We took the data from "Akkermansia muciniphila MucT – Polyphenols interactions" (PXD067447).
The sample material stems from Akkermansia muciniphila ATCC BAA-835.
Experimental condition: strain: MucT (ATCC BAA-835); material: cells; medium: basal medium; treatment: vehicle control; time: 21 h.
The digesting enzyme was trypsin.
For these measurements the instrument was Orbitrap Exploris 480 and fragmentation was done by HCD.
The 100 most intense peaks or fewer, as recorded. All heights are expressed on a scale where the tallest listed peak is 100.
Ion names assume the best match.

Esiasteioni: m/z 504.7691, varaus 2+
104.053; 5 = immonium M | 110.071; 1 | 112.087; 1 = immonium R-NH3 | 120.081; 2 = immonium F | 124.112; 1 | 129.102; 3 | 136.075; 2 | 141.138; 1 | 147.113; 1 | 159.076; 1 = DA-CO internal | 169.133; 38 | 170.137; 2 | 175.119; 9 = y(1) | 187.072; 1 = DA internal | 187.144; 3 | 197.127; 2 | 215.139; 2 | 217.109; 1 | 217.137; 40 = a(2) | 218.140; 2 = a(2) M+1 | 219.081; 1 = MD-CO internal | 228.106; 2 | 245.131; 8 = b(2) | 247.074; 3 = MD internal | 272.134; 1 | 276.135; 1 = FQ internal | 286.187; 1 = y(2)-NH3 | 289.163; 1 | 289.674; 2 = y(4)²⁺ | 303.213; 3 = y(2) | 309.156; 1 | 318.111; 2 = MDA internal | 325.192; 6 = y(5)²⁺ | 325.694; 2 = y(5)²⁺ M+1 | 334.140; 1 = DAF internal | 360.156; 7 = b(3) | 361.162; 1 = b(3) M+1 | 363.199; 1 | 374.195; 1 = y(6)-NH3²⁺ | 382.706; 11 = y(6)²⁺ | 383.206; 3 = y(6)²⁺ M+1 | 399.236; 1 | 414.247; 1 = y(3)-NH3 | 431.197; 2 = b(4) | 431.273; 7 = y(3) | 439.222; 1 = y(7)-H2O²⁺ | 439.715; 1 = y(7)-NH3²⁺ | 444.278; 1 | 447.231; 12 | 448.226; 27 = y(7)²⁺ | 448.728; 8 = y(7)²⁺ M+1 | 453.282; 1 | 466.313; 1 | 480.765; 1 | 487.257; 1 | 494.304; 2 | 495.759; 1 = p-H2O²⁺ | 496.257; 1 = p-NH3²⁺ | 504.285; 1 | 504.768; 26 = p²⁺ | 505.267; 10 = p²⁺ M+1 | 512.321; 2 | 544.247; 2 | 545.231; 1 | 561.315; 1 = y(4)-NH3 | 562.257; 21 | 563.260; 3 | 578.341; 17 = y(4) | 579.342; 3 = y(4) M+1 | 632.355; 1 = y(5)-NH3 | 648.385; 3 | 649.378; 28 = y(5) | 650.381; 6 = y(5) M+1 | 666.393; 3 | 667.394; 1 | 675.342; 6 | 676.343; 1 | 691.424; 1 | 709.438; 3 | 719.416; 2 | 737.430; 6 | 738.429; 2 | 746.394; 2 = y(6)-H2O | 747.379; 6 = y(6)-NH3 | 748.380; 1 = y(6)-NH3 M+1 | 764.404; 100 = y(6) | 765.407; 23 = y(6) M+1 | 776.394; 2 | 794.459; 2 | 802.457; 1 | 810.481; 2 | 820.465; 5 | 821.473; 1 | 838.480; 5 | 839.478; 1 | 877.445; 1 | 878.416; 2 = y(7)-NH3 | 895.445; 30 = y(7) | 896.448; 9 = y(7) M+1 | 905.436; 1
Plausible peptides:
1) LMDAFQKR (0.99)
Monoisotopic mass: 1007.5222 Da
Intensity explained: 73%
Bond coverage: 7 of 7
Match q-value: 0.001
Source protein: Uncharacterized protein (Amuc_1473, B2UL22)
Protein positions: 251-258
Organism: Akkermansia muciniphila
Peptide ends: one end was not made by the enzyme